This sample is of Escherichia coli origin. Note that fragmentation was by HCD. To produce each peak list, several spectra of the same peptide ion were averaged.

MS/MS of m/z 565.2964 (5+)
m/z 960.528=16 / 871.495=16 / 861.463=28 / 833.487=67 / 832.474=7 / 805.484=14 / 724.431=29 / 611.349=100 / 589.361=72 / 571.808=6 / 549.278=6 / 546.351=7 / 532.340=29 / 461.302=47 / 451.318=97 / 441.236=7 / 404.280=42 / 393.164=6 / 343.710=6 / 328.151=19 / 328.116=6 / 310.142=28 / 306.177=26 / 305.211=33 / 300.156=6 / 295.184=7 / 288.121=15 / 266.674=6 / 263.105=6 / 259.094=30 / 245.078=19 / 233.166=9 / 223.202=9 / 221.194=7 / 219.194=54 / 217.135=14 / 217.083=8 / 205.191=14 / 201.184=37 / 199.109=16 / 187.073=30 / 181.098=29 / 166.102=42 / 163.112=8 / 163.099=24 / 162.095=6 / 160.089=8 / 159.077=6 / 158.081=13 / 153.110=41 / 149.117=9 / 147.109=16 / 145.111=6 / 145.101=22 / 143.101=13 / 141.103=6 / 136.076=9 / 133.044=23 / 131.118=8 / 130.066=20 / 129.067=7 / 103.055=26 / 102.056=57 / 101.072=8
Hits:
1) (itraq8)-VGAGPFPTELFDETGEFLC(cam)K(itraq8)	0.90
Modified residues: an iTRAQ 8-plex tag on the N-terminus, carbamidomethylation on C19 and an iTRAQ 8-plex tag on K20 | Calculated monoisotopic mass: 2821.4458 Da | Bond coverage: 9 of 19 | Protein's organism: Escherichia coli | Stretches of unproven order: P5-F6, P7-E16
Peaks accounted for:
m/z 960.528=16 "?" / 871.495=16 "y_4+" / 861.463=28 "?" / 833.487=67 "b_6+" / 832.474=7 "?" / 805.484=14 "a_6+" / 724.431=29 "y_3+" / 611.349=100 "y_2+" / 589.361=72 "b_4+" / 571.808=6 "?" / 549.278=6 "?" / 546.351=7 "?" / 532.340=29 "b_3+" / 461.302=47 "b_2+" / 451.318=97 "y_1+" / 441.236=7 "internal PTEL" / 404.280=42 "b_1+" / 393.164=6 "?" / 343.710=6 "?" / 328.151=19 "internal PTE" / 328.116=6 "?" / 310.142=28 "internal PTE-H2O" / 306.177=26 "y_2++" / 305.211=33 "intact tag" / 300.156=6 "?" / 295.184=7 "?" / 288.121=15 "internal ETG" / 266.674=6 "?" / 263.105=6 "?" / 259.094=30 "?" / 245.078=19 "?" / 233.166=9 "?" / 223.202=9 "?" / 221.194=7 "?" / 219.194=54 "?" / 217.135=14 "?" / 217.083=8 "?" / 205.191=14 "?" / 201.184=37 "?" / 199.109=16 "?" / 187.073=30 "?" / 181.098=29 "?" / 166.102=42 "?" / 163.112=8 "?" / 163.099=24 "?" / 162.095=6 "?" / 160.089=8 "?" / 159.077=6 "?" / 158.081=13 "?" / 153.110=41 "?" / 149.117=9 "?" / 147.109=16 "?" / 145.111=6 "?" / 145.101=22 "?" / 143.101=13 "?" / 141.103=6 "?" / 136.076=9 "?" / 133.044=23 "immonium C(cam)" / 131.118=8 "?" / 130.066=20 "?" / 129.067=7 "?" / 103.055=26 "?" / 102.056=57 "immonium E" / 101.072=8 "?"